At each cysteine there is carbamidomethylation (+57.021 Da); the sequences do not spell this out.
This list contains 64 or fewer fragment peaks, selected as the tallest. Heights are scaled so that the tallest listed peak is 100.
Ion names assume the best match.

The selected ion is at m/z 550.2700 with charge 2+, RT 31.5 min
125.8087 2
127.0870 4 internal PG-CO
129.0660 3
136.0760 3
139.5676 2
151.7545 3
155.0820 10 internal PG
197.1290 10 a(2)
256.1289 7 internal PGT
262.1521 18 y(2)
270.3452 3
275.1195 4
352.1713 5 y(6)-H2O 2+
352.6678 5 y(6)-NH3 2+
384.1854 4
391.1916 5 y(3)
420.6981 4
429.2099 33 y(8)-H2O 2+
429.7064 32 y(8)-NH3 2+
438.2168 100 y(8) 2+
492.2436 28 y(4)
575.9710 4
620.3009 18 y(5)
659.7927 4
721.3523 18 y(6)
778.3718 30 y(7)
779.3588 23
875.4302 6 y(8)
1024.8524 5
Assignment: (pyro)-QIPGTQTESR (probable, 90%)
Modified residues: cyclisation to pyroglutamate on the N-terminus; Theoretical neutral mass: 1098.5306 Da; Error: -4.6 ppm; Matched intensity: 83%; Precursor neutral mass: 1098.525 Da; Residues the ladder does not order: Q1-I2, S9-R10

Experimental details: Species: Homo sapiens. Peptides were fragmented with HCD.